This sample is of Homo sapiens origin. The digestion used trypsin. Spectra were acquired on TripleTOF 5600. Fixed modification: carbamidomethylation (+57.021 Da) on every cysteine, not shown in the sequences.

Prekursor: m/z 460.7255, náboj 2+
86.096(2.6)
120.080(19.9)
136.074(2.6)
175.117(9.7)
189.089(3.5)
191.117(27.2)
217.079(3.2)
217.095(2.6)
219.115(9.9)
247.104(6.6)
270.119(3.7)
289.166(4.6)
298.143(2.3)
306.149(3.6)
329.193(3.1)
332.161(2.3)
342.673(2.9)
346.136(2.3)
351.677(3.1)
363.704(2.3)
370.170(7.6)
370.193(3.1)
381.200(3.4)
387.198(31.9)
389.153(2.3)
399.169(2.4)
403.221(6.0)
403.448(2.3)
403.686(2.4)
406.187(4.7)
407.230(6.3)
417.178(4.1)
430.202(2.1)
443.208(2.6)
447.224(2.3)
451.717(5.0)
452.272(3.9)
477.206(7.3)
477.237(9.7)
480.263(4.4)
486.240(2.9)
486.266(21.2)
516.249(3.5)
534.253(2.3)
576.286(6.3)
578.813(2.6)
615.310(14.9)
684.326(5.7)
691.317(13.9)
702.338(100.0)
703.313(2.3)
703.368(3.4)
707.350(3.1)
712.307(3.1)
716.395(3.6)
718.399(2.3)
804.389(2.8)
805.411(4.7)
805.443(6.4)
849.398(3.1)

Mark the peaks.
120.080: imm(F); 175.117: y1; 191.117: a2; 219.115: b2; 306.149: b3; 342.673: y6-H2O++; 351.677: y6++; 370.170: y3-NH3; 387.198: y3; 417.178: b4-H2O; 451.717: precursor-H2O++; 486.266: y4; 516.249: b5-H2O; 534.253: b5; 615.310: y5; 684.326: y6-H2O; 702.338: y6; 849.398: y7

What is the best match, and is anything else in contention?
- AFSEVPDR [very strong]

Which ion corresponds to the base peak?
m/z 702.338 is labelled y6, which refers to the last 6 residues (SEVPDR), charge 1+.

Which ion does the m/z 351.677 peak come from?
The ion observed at m/z 351.677 is y6++. It represents the last 6 residues (SEVPDR), charge 2+.

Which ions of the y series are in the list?
y1, y3, y4, y5, y6 and y7.

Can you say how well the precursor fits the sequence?
With a calculated m/z of 460.7272, the error comes to -3.8 ppm.